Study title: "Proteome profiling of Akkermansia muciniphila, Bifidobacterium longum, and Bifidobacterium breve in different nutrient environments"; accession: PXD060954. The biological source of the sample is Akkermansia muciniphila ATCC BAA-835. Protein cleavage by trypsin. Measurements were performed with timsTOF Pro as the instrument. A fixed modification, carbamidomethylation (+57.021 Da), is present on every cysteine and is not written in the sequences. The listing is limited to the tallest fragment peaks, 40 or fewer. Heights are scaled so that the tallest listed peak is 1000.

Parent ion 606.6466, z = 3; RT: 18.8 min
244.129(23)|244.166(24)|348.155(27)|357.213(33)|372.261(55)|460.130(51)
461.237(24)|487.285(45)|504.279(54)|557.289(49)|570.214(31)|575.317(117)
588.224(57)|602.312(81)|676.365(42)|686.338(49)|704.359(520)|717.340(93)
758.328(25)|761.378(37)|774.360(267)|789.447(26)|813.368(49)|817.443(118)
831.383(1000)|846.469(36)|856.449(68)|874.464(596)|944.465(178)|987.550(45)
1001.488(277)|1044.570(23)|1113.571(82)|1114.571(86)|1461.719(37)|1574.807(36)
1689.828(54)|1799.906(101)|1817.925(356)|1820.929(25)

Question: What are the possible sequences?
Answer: KDIFAELGLGGDDDKPK
Confidence: secure, 99%
Other contenders: none

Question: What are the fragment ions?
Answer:
244.166  y2
372.261  y3
487.285  y4
602.312  y5
717.340  y6
774.360  y7
831.383  y8
944.465  y9
1001.488  y10
1114.571  y11
1461.719  y14
1574.807  y15
1689.828  y16
244.129  b2
357.213  b3
504.279  b4
575.317  b5
704.359  b6
817.443  b7
874.464  b8
987.550  b9
1044.570  b10
813.368  y8-H2O
856.449  b8-H2O
676.365  a6
789.447  a7
846.469  a8
1817.925  precursor
348.155  FAE internal
461.237  IFAE internal

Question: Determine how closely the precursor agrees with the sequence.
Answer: The error is -1.5 ppm relative to the theoretical m/z of 606.6475.